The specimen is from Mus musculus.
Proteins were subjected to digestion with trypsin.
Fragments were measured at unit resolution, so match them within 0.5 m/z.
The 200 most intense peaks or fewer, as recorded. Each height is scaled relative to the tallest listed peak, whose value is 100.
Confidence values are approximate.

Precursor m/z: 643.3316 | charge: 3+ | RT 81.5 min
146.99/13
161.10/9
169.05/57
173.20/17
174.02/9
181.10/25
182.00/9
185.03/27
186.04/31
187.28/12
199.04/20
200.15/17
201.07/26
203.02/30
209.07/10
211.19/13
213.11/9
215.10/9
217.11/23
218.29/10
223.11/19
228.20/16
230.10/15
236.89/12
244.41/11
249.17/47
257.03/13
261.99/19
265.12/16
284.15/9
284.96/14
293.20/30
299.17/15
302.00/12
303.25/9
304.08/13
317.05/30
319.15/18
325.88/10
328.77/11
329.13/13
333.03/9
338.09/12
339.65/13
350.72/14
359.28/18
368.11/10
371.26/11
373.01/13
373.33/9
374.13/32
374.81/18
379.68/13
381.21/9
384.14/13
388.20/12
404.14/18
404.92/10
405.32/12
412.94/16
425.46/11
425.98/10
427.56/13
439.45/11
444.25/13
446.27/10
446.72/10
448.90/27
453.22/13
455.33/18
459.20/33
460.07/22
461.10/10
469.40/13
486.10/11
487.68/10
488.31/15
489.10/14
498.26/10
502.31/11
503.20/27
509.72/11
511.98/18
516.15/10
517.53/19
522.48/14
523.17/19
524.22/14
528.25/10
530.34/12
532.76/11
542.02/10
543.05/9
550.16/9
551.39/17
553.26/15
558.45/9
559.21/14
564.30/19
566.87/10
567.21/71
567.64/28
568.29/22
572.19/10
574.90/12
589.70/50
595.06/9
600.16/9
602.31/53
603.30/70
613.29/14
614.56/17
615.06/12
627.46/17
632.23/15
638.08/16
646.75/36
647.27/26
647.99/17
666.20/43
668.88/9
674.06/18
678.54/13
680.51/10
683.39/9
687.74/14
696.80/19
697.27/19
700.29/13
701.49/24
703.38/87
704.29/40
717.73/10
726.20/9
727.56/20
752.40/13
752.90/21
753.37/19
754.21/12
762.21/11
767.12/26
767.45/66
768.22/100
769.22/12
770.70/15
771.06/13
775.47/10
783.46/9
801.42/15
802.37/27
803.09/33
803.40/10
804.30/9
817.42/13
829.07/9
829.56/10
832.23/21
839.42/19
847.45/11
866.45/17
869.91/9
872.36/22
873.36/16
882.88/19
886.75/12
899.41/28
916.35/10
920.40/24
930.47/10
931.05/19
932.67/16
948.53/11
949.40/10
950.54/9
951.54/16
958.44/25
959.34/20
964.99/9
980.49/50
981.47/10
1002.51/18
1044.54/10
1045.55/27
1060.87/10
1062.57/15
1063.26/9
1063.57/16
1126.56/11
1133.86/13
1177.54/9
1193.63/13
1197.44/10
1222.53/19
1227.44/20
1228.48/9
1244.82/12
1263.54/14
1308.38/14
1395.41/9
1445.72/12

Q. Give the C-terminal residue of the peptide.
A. Lysine, symbol K.

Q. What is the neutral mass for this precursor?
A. Multiplying (m/z − 1.00728) by 3 gives a neutral mass of 1926.973 Da.

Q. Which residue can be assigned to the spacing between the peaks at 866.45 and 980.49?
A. The gap amounts to 114.04; the matching residue is asparagine (N) at residue mass 114.04.

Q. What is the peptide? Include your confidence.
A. TKSTGGAPTFNVTVTM[+15.9949]TAK
Chance of being right: 99%

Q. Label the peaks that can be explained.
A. 146.99 (y(1)), 319.15 (y(3)), 567.21 (y(5)), 666.20 (y(6)), 767.45 (y(7)), 866.45 (y(8)), 980.49 (y(9)), 564.30 (y(10)++), 615.06 (y(11)++), 727.56 (y(14)++), 230.10 (b(2)), 603.30 (b(7)), 700.29 (b(8)), 801.42 (b(9)), 948.53 (b(10)), 1062.57 (b(11)), 981.47 (y(9) M+1)

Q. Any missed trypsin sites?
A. The number of missed sites is 1: after K2.

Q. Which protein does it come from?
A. Profilin-1 (Pfn1, P62962), residues 90 to 108.